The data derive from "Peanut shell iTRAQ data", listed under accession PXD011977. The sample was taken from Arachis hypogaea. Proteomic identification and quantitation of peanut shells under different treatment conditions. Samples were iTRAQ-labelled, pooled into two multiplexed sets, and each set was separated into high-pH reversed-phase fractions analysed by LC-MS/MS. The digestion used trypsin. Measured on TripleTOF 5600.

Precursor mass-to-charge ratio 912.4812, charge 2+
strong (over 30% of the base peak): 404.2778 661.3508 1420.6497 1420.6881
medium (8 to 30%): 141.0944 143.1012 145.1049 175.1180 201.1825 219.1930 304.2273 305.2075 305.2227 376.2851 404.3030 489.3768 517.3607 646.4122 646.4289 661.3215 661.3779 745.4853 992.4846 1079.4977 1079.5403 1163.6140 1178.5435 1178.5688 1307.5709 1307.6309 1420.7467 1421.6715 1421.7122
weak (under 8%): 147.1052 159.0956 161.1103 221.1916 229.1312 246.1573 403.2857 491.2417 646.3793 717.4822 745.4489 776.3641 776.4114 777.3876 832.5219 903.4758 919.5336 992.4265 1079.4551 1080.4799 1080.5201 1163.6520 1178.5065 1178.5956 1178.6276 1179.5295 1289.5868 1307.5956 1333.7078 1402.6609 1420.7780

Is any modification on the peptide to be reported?
Yes, specifically an iTRAQ 8-plex tag on the N-terminus.

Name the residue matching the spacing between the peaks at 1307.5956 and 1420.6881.
A difference of 113.0925 is observed; it matches leucine or isoleucine (L/I), residue mass 113.0841.

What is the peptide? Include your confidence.
- (+304.21)-VLEVSSEDAVNMAR, near certain, 99%

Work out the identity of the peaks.
175.1180 [y1] | 246.1573 [y2] | 491.2417 [y4] | 661.3508 [y6] | 776.3641 [y7] | 1079.4977 [y10] | 1178.5435 [y11] | 1307.5956 [y12] | 1420.6881 [y13] | 404.2778 [b1] | 517.3607 [b2] | 646.4122 [b3] | 745.4853 [b4] | 832.5219 [b5] | 919.5336 [b6] | 1163.6140 [b8] | 1333.7078 [b10] | 229.1312 [y2-NH3] | 1289.5868 [y12-H2O] | 1402.6609 [y13-H2O] | 376.2851 [a1] | 489.3768 [a2] | 717.4822 [a4] | 903.4758 [prec-H2O 2+]

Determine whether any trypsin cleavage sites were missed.
There are none.

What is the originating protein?
Cysteine synthase (Ahy_B04g072149, A0A444ZMJ6), residues 302 to 315 (other genes whose proteins hold it: 1).